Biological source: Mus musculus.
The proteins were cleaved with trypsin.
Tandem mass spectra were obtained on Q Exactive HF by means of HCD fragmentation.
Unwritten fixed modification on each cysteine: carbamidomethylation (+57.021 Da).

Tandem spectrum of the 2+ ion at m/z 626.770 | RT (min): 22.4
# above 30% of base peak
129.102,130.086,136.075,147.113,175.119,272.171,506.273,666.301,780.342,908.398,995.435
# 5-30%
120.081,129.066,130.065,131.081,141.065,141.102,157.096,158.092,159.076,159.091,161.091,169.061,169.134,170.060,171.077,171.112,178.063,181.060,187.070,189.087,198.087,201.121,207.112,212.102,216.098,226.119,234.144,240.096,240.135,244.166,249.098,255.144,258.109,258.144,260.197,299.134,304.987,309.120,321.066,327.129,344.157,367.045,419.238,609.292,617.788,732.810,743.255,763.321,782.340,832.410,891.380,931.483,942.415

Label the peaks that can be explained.
m/z 175.119: y1 +R
m/z 272.171: y2 +P
m/z 419.238: y3 +F
m/z 506.273: y4 +S
m/z 666.301: y5 +C
m/z 780.342: y6 +N
m/z 908.398: y7 +Q
m/z 995.435: y8 +S
m/z 187.070: b2 +EG
m/z 258.109: b3 +A
m/z 158.092: y1-NH3
m/z 255.144: y2-NH3
m/z 763.321: y6-NH3
m/z 891.380: y7-NH3
m/z 169.061: b2-H2O
m/z 240.096: b3-H2O
m/z 327.129: b4-H2O
m/z 159.076: a2
m/z 129.066: GA internal
m/z 198.087: SQ-H2O internal
m/z 216.098: SQ internal
m/z 344.157: GASQ internal
m/z 120.081: imm F

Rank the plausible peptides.
EGASQNCSFPR
Probability correct: 99%
Runners-up: none found